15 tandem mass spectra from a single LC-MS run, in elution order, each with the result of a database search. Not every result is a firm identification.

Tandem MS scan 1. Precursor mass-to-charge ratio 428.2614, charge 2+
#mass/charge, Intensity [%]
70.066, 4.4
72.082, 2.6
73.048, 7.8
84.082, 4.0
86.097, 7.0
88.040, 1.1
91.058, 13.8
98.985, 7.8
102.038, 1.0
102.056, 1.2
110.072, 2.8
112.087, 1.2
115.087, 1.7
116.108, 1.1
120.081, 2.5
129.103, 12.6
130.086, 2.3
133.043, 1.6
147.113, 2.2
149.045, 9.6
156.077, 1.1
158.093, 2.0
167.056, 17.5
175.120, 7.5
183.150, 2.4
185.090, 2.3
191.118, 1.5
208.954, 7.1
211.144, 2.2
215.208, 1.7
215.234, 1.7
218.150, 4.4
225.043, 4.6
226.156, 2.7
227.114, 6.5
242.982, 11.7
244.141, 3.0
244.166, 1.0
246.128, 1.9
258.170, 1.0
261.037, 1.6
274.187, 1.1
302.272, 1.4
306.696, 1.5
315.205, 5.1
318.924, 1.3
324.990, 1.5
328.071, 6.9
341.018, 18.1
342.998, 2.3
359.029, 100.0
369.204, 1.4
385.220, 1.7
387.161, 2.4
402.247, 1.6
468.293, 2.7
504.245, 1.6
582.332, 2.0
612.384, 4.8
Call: SRPIQVR (80%)
Fragment ions:
| m/z | ion |
|---|---|
| 70.066 | imm P |
| 72.082 | imm V |
| 86.097 | imm L/I |
| 112.087 | imm R-NH3 |
| 158.093 | y1-NH3 |
| 175.120 | y1 |
| 227.114 | b2-NH3 |
| 244.141 | b2 |
| 258.170 | y4(2+) |
| 274.187 | y2 |
| 306.696 | y5(2+) |
| 385.220 | y3-NH3 |
| 402.247 | y3 |
| 582.332 | b5 |
| 612.384 | y5 |

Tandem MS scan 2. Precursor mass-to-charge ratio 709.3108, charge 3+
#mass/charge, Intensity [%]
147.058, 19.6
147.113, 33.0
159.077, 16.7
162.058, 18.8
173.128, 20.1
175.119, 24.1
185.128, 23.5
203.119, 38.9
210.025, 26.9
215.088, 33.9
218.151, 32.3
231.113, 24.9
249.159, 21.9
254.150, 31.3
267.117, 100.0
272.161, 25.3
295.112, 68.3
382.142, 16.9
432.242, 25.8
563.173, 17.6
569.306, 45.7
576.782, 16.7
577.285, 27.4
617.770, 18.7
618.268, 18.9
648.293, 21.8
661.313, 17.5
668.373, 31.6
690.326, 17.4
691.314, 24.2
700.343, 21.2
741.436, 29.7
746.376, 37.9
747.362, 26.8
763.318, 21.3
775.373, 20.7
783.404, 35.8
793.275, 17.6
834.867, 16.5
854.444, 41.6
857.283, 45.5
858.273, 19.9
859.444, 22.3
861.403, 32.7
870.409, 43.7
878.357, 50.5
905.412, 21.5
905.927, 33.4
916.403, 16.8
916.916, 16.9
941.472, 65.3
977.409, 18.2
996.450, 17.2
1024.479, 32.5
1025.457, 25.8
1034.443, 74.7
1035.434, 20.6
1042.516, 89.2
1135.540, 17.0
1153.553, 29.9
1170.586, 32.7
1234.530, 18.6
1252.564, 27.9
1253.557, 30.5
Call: M[Oxidation]FSGC[Propionamide]EDVQTSADVHDVAK (70%)
Fragment ions:
| m/z | ion |
|---|---|
| 147.113 | y1 |
| 218.151 | y2 |
| 231.113 | b2-CH4SO |
| 267.117 | a2 |
| 295.112 | b2 |
| 382.142 | b3 |
| 432.242 | y4 |
| 569.306 | y5 |
| 576.782 | y11-H2O(2+) |
| 577.285 | y11-NH3(2+) |
| 668.373 | y6 |
| 783.404 | y7 |
| 854.444 | y8 |
| 857.283 | b7 |
| 916.403 | y17(2+) |
| 941.472 | y9 |
| 1042.516 | y10 |
| 1153.553 | y11-NH3 |
| 1170.586 | y11 |

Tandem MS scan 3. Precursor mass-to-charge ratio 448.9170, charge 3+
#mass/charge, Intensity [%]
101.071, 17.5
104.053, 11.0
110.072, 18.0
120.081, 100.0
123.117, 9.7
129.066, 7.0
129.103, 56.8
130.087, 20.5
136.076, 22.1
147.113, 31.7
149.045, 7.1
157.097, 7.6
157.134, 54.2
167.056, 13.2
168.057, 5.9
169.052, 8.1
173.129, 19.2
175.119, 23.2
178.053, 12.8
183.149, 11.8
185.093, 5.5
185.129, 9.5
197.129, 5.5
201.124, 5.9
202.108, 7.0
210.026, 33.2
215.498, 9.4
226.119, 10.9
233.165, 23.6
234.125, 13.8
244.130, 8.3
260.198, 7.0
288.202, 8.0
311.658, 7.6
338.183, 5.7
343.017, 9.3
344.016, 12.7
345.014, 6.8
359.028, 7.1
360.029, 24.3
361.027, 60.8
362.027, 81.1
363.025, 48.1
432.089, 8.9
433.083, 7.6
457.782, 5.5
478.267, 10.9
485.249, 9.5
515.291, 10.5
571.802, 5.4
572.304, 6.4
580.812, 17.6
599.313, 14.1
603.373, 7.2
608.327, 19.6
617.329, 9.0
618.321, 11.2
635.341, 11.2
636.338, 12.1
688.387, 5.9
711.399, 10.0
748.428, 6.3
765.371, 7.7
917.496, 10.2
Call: AIDKN[Deamidated]QATELLK (50%); alternatively AIDKNQ[Deamidated]ATELLK (25%)
The peaks do not settle the modification site.
Fragment ions (best match):
| m/z | ion |
|---|---|
| 101.071 | imm Q |
| 129.103 | y1-H2O |
| 130.087 | y1-NH3 |
| 147.113 | y1 |
| 157.134 | a2 |
| 185.129 | b2 |
| 260.198 | y2 |
| 571.802 | y10-H2O(2+) |
| 572.304 | y10-NH3(2+) |
| 580.812 | y10(2+) |
| 603.373 | y5 |
| 917.496 | y8 |

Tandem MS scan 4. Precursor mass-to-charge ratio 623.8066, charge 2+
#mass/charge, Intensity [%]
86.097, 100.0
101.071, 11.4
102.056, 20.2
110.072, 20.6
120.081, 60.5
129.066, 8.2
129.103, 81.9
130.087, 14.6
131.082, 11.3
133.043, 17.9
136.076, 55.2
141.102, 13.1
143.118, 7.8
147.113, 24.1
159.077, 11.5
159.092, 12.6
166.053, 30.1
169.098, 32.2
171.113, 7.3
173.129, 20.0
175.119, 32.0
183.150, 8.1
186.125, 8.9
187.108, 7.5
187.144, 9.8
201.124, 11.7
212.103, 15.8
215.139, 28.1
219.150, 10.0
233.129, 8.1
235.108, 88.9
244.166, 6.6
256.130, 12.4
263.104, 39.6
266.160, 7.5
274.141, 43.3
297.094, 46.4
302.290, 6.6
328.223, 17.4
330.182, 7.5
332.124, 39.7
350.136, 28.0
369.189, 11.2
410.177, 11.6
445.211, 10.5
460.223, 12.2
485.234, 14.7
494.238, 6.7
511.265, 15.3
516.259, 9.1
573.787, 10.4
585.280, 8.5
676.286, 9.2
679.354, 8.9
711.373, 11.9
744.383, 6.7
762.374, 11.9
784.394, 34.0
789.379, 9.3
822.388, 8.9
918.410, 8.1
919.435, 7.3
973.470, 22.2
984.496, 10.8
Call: DFSIGKNPNPAS (65%)
Fragment ions:
| m/z | ion |
|---|---|
| 86.097 | imm L/I |
| 120.081 | imm F |
| 141.102 | internal PA-CO |
| 143.118 | internal IG-CO |
| 159.077 | y2-H2O |
| 169.098 | internal PA |
| 171.113 | internal IG |
| 173.129 | internal SI-CO |
| 186.125 | internal GK |
| 201.124 | internal SI |
| 212.103 | internal NP |
| 235.108 | a2 |
| 256.130 | y3-H2O |
| 263.104 | b2 |
| 274.141 | y3 |
| 332.124 | b3-H2O |
| 350.136 | b3 |
| 445.211 | b4-H2O |
| 485.234 | y5 |
| 762.374 | b7 |
| 784.394 | y8 |
| 973.470 | b9 |
| 984.496 | y10 |

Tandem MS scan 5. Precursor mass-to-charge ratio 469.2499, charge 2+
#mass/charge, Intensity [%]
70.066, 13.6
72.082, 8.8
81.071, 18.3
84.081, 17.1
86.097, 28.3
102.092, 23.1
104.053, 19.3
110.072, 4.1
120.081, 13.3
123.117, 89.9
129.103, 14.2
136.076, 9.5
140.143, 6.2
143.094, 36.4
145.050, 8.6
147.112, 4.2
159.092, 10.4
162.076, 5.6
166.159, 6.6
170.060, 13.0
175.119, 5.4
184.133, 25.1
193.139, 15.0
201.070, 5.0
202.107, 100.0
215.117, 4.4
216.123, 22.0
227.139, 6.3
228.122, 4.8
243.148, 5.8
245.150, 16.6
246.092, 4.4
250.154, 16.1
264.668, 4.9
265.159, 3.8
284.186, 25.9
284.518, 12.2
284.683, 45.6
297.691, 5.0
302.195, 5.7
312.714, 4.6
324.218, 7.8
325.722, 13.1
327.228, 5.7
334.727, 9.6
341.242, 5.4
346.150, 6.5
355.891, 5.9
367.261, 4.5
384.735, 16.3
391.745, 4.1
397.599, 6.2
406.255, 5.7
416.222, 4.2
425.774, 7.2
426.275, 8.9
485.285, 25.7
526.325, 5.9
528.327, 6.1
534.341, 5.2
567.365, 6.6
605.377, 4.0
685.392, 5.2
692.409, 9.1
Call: MNSAIRVF (50%)
Fragment ions:
| m/z | ion |
|---|---|
| 72.082 | imm V |
| 86.097 | imm L/I |
| 104.053 | imm M |
| 120.081 | imm F |
| 246.092 | b2 |
| 265.159 | y2 |
| 534.341 | y4 |
| 605.377 | y5 |
| 692.409 | y6 |

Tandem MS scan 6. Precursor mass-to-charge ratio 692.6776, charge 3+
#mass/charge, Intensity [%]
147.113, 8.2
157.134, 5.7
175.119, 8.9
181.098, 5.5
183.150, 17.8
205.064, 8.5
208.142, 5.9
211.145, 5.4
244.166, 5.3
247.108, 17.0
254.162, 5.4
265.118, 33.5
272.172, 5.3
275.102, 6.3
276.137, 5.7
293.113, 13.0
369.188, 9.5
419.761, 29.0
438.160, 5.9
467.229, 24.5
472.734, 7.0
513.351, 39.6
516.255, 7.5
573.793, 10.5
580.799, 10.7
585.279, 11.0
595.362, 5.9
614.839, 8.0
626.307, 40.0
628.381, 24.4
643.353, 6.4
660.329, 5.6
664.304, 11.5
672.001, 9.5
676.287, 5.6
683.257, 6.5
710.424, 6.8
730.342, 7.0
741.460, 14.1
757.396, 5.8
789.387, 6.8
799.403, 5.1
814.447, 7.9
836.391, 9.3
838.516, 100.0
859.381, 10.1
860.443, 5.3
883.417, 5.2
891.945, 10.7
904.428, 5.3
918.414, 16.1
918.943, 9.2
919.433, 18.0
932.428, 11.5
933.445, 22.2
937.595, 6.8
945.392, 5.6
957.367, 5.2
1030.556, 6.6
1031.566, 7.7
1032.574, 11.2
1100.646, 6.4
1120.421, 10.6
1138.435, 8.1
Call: EYYEDM[Oxidation]KYVPLDLRPK selected as M+1 (99%)
Molecular formula: C95H143N21O29S; Bonds covered: 9 of 15; Organism: Ectocarpus siliculosus
Fragment ions:
| m/z | ion |
|---|---|
| 147.113 | y1 |
| 183.150 | internal PL-CO |
| 211.145 | internal PL |
| 244.166 | y2 |
| 254.162 | internal RP |
| 265.118 | a2 |
| 275.102 | b2-H2O |
| 276.137 | internal M[Oxidation]K |
| 293.113 | b2 |
| 419.761 | y7(2+) |
| 438.160 | b3-H2O |
| 513.351 | y4 |
| 628.381 | y5 |
| 741.460 | y6 |
| 838.516 | y7 |
| 891.945 | y14(2+) |
| 937.595 | y8 |
| 957.367 | b7-H2O |
| 1100.646 | y9 |
| 1120.421 | b8-H2O |
| 1138.435 | b8 |

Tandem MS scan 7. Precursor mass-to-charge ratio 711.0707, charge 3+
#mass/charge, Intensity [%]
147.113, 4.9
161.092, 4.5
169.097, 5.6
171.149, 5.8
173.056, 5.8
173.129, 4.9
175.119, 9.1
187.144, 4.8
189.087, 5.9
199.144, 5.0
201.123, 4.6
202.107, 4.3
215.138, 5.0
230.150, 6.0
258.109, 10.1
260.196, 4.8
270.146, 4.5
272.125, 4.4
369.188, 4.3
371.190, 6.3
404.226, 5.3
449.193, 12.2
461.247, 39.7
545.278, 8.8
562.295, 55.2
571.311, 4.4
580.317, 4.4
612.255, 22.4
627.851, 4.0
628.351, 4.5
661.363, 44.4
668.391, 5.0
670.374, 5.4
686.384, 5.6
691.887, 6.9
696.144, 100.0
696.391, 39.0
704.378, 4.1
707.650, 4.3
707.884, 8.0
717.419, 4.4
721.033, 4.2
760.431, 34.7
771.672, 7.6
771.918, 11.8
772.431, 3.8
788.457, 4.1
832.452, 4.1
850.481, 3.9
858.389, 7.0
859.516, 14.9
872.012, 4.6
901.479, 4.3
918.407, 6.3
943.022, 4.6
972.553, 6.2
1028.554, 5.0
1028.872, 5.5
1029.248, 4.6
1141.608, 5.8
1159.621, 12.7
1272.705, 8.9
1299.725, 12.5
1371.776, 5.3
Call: TSSITLTKPETIVVVTGATGR (99%)
Molecular formula: C92H163N25O32; Bonds covered: 12 of 20; Organism: Ectocarpus siliculosus
Fragment ions:
| m/z | ion |
|---|---|
| 161.092 | a2 |
| 171.149 | internal VV-CO |
| 173.129 | internal SI-CO |
| 175.119 | y1 |
| 187.144 | internal IT-CO |
| 189.087 | b2 |
| 199.144 | internal VV |
| 201.123 | internal SI |
| 215.138 | internal IT |
| 230.150 | internal TK |
| 258.109 | b3-H2O |
| 371.190 | b4-H2O |
| 404.226 | y4 |
| 461.247 | y5 |
| 562.295 | y6 |
| 571.311 | b11-H2O(2+) |
| 580.317 | b11(2+) |
| 627.851 | b12-H2O(2+) |
| 628.351 | b12-H2O(2+) M+1 |
| 661.363 | y7 |
| 686.384 | b13(2+) |
| 704.378 | b7 |
| 760.431 | y8 |
| 872.012 | y17(2+) |
| 1141.608 | b11-H2O |
| 1159.621 | b11 |
| 1272.705 | b12 |
| 1299.725 | y13 |
| 1371.776 | b13 |

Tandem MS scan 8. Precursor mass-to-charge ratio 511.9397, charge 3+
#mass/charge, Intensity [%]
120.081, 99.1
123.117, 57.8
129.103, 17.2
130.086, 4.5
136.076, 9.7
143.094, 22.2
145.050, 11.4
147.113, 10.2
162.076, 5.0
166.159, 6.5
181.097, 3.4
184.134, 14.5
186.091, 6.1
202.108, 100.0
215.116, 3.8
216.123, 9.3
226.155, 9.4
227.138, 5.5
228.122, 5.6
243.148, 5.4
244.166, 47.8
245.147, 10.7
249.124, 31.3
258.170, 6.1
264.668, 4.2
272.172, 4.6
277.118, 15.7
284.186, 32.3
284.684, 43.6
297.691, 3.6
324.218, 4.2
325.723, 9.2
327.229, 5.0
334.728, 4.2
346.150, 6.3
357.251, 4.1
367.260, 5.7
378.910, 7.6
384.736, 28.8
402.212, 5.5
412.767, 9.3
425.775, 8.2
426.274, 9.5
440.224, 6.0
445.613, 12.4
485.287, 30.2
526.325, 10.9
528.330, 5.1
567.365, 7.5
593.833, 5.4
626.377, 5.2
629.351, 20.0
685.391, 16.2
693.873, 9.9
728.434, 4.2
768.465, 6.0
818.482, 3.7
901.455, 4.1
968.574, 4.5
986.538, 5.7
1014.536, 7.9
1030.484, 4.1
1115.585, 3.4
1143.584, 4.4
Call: FEAPRN[Deamidated]GSLGFLPK (95%)
Molecular formula: C71H108N18O20; Bonds covered: 7 of 13; Organism: Ectocarpus siliculosus
Fragment ions:
| m/z | ion |
|---|---|
| 120.081 | imm F |
| 129.103 | y1-H2O |
| 130.086 | y1-NH3 |
| 147.113 | y1 |
| 226.155 | y2-H2O |
| 227.138 | y2-NH3 |
| 244.166 | y2 |
| 249.124 | a2 |
| 277.118 | b2 |
| 357.251 | y3 |
| 440.224 | internal APRN[Deamidated] |
| 593.833 | y11(2+) |
| 629.351 | y12(2+) |
| 693.873 | y13(2+) |
| 818.482 | y8 |

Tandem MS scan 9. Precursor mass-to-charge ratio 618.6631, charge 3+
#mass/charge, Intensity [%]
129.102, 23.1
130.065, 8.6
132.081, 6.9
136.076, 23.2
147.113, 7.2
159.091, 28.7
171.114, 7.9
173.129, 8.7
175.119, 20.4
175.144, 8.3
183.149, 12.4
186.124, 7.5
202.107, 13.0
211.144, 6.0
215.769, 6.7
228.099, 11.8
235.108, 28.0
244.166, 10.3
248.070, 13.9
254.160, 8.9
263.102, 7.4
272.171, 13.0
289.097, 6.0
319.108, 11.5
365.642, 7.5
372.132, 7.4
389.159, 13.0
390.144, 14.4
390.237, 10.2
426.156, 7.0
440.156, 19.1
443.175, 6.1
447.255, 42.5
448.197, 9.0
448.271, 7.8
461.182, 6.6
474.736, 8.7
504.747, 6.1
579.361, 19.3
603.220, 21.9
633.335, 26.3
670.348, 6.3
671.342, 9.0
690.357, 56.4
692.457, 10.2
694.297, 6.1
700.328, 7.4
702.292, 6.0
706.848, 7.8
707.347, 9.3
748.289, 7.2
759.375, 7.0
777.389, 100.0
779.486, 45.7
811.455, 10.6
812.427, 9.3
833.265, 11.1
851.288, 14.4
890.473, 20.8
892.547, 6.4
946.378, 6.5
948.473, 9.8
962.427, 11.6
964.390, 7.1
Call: DFGKN[Deamidated]GVNELSIYLRK (65%); alternatively DFGKNGVN[Deamidated]ELSIYLRK (10%)
The peaks do not settle the modification site.
Fragment ions (best match):
| m/z | ion |
|---|---|
| 129.102 | y1-H2O |
| 136.076 | imm Y |
| 147.113 | y1 |
| 235.108 | a2 |
| 263.102 | b2 |
| 390.237 | y6(2+) |
| 579.361 | y4 |
| 692.457 | y5 |
| 779.486 | y6 |
| 892.547 | y7 |
| 962.427 | b9 |

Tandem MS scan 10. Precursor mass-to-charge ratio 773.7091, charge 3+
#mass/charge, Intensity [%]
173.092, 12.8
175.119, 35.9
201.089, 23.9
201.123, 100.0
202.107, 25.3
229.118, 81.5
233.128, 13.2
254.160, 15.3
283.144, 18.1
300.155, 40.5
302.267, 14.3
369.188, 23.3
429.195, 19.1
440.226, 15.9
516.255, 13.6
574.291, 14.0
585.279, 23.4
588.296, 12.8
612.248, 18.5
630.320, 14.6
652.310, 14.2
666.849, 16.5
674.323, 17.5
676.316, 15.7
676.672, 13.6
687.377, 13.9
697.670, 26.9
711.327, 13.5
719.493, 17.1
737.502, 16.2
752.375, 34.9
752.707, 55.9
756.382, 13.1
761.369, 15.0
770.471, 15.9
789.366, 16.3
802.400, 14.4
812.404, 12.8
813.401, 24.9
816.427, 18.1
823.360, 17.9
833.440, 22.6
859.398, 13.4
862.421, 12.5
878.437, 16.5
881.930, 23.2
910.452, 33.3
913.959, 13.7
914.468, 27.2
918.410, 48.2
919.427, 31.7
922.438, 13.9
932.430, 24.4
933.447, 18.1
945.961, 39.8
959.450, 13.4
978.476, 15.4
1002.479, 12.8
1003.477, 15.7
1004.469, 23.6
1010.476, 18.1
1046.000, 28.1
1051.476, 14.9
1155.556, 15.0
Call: DLAEAGHEVEIFEARPFM[Oxidation]GGK (99%)
Molecular formula: C102H155N27O33S; Bonds covered: 12 of 20; Organism: Ectocarpus siliculosus
Fragment ions:
| m/z | ion |
|---|---|
| 201.123 | a2 |
| 229.118 | b2 |
| 300.155 | b3 |
| 429.195 | b4 |
| 440.226 | y8(2+) |
| 652.310 | y6 |
| 676.316 | b7-H2O |
| 697.670 | y19(3+) |
| 752.375 | prec-CH4SO(3+) |
| 752.707 | prec-CH4SO(3+) M+1 |
| 813.401 | y14(2+) |
| 823.360 | b8 |
| 862.421 | y8-NH3 |
| 881.930 | y15(2+) |
| 910.452 | y16(2+) |
| 913.959 | y17-CH4SO(2+) |
| 914.468 | y17-CH4SO(2+) M+1 |
| 922.438 | b9 |
| 945.961 | y17(2+) |
| 978.476 | y18-CH4SO(2+) |
| 1010.476 | y18(2+) |
| 1046.000 | y19(2+) |
| 1051.476 | b10 |
| 1155.556 | y10 |

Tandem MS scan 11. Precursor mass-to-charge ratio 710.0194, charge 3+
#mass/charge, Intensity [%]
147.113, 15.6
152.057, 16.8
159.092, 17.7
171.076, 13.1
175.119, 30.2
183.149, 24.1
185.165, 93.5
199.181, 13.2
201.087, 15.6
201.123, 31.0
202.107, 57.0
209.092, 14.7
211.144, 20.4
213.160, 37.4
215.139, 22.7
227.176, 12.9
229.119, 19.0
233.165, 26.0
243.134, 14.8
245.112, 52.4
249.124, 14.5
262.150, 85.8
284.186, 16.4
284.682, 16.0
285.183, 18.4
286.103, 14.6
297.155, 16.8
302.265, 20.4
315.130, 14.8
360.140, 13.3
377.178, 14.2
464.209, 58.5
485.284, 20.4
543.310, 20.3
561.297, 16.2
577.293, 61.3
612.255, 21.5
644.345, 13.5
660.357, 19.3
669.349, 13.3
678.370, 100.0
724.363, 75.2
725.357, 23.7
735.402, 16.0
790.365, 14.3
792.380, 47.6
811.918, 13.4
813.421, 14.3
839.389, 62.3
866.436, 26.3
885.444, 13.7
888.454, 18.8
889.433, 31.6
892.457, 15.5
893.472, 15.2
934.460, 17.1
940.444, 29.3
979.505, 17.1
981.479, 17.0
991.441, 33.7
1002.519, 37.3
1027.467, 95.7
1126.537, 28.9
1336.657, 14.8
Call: VIGYTEEPLVSTDFISDSR (99%)
Molecular formula: C94H146N22O34; Bonds covered: 13 of 18; Organism: Ectocarpus siliculosus
Fragment ions:
| m/z | ion |
|---|---|
| 175.119 | y1 |
| 183.149 | internal PL-CO |
| 185.165 | a2 |
| 201.123 | internal IS |
| 211.144 | internal PL |
| 213.160 | b2 |
| 262.150 | y2 |
| 360.140 | internal TEE |
| 377.178 | y3 |
| 464.209 | y4 |
| 577.293 | y5 |
| 724.363 | y6 |
| 792.380 | b7 |
| 839.389 | y7 |
| 889.433 | b8 |
| 940.444 | y8 |
| 1002.519 | b9 |
| 1027.467 | y9 |
| 1126.537 | y10 |
| 1336.657 | y12 |

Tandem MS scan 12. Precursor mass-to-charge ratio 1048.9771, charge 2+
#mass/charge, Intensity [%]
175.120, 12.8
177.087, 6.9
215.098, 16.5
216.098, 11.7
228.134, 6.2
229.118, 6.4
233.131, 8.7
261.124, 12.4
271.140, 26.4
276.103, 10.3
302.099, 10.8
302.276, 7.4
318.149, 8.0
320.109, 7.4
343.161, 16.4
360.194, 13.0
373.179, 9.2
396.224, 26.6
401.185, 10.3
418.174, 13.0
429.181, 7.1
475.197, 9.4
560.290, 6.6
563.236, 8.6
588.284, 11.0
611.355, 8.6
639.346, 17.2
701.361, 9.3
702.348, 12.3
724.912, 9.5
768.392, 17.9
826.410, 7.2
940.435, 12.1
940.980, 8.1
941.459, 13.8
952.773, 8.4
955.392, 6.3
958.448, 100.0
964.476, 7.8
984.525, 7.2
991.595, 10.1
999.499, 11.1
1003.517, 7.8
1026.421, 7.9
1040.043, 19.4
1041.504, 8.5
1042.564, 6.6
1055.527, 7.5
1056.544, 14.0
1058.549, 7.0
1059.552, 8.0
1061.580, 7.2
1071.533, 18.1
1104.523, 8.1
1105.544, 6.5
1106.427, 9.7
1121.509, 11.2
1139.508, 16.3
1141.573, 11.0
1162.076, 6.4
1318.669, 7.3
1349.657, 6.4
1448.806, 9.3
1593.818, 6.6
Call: GGSTGYDM[Oxidation]AVALPGLQSGVEGD (60%)
Fragment ions:
| m/z | ion |
|---|---|
| 302.099 | y3-H2O |
| 318.149 | internal M[Oxidation]AV |
| 320.109 | y3 |
| 343.161 | internal GVEG |
| 396.224 | internal PGLQ |
| 563.236 | y6 |
| 940.435 | y10-H2O |
| 955.392 | b10 |
| 958.448 | y10 |
| 1026.421 | b11 |
| 1071.533 | y11 |
| 1139.508 | b12 |

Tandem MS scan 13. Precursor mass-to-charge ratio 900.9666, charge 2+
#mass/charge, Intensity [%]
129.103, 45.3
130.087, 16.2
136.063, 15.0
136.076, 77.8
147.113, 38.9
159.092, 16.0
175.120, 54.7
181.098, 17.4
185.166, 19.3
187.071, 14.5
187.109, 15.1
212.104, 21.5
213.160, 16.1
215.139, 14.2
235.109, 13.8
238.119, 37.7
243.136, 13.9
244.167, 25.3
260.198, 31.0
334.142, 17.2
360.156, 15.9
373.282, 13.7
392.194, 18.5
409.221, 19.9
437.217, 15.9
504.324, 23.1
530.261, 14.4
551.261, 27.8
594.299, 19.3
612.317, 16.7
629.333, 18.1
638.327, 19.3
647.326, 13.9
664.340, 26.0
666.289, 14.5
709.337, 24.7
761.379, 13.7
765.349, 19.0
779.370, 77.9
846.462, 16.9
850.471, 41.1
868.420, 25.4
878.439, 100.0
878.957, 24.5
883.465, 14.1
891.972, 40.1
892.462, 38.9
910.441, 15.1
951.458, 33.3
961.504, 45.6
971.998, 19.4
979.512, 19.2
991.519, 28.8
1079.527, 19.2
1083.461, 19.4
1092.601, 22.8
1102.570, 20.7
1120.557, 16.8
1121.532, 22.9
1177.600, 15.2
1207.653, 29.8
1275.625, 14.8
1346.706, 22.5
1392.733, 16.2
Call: [Formyl]-VFYRDIEQLTVYAR (80%)
Fragment ions:
| m/z | ion |
|---|---|
| 136.076 | imm Y |
| 175.120 | y1 |
| 392.194 | y3-NH3 |
| 409.221 | y3 |
| 594.299 | b4 |
| 638.327 | b10-H2O(2+) |
| 647.326 | b10(2+) |
| 709.337 | b5 |
| 850.471 | y7 |
| 891.972 | prec-H2O(2+) |
| 892.462 | prec-NH3(2+) |
| 951.458 | b7 |
| 961.504 | y8-H2O |
| 979.512 | y8 |
| 1079.527 | b8 |
| 1092.601 | y9 |
| 1207.653 | y10 |
| 1275.625 | b10-H2O |
| 1346.706 | y11-NH3 |
| 1392.733 | b11 |

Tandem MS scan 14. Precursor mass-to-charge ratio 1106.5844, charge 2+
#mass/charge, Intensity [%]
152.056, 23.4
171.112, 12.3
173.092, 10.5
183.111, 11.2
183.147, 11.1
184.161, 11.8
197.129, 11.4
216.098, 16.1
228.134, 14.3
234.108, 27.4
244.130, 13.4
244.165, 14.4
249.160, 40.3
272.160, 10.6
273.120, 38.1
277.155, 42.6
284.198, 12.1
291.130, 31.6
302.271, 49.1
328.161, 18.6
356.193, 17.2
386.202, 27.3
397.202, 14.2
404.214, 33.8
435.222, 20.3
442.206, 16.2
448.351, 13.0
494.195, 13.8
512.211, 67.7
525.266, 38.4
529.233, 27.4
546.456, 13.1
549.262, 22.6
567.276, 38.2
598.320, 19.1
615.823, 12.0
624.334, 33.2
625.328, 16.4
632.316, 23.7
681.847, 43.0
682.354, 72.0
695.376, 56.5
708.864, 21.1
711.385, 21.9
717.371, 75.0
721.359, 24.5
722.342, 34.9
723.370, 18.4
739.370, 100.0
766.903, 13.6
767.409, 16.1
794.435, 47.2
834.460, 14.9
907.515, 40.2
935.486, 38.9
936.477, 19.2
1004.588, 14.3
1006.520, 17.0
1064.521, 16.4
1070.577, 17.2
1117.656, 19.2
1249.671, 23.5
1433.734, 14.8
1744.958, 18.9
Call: QAQNSPIPVAEQVAVIYIGTN (99%)
Molecular formula: C98H158N26O32; Bonds covered: 11 of 20; Organism: Ectocarpus siliculosus
Fragment ions:
| m/z | ion |
|---|---|
| 216.098 | y2-H2O |
| 234.108 | y2 |
| 272.160 | internal IGT |
| 273.120 | y3-H2O |
| 284.198 | internal AVI |
| 291.130 | y3 |
| 328.161 | b3 |
| 386.202 | y4-H2O |
| 404.214 | y4 |
| 435.222 | internal YIGT |
| 442.206 | b4 |
| 512.211 | b5-NH3 |
| 525.266 | internal PVAEQ |
| 529.233 | b5 |
| 549.262 | y5-H2O |
| 567.276 | y5 |
| 624.334 | internal PVAEQV |
| 721.359 | b7-H2O |
| 722.342 | b7-NH3 |
| 739.370 | b7 |
| 935.486 | b9 |
| 1006.520 | b10 |
| 1433.734 | b14 |

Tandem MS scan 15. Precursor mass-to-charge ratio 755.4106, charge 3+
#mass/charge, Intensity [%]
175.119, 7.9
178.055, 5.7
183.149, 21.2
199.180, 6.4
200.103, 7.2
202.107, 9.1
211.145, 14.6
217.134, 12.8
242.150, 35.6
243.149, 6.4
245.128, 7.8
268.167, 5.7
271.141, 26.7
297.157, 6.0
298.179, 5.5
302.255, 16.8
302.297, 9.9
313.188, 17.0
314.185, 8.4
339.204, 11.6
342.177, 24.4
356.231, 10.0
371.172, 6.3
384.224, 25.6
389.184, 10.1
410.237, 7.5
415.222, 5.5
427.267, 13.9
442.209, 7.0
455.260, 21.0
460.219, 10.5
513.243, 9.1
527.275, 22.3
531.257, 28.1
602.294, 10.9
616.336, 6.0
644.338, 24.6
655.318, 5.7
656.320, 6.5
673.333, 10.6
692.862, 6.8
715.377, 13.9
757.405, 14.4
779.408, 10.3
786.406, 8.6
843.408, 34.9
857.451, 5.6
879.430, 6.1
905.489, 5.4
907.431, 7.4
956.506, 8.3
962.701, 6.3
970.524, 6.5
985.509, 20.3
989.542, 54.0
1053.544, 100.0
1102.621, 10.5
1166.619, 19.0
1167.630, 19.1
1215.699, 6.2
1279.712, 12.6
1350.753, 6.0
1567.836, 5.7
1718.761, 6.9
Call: GAIAAAPFGSAAILPISWM[Oxidation]YIK (90%)
Molecular formula: C108H166N24O27S; Bonds covered: 9 of 21; Organism: Ectocarpus siliculosus
Fragment ions:
| m/z | ion |
|---|---|
| 242.150 | b3 |
| 298.179 | internal PIS |
| 313.188 | b4 |
| 356.231 | a5 |
| 384.224 | b5 |
| 389.184 | internal PFGS |
| 427.267 | a6 |
| 455.260 | b6 |
| 460.219 | internal PFGSA |
| 527.275 | y8(2+) |
| 531.257 | internal PFGSAA |
| 779.408 | y6-CH4SO |
| 843.408 | y6 |
| 905.489 | y16(2+) |
| 985.509 | b12 |
| 989.542 | y8-CH4SO |
| 1053.544 | y8 |
| 1166.619 | y9 |
| 1167.630 | y9 M+1 |
| 1279.712 | y10 |
| 1350.753 | y11 |

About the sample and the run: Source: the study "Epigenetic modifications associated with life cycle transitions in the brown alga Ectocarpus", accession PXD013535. The sample was prepared from Ectocarpus siliculosus. The study surveys histone post-translational modifications in the brown alga Ectocarpus by mass spectrometry of gel-purified histones. It combines this census with ChIP-seq and RNA-seq of sporophyte and gametophyte generations to relate histone marks to generation-biased gene expression. The deposited runs are identification runs. The sample: strain: Ec32; material: histones from isolated nuclei; extract: acid-extracted histones, SDS-PAGE gel band, protease digest. Digested with trypsin. Instrument used: Q Exactive HF-X. Fragmentation used: HCD.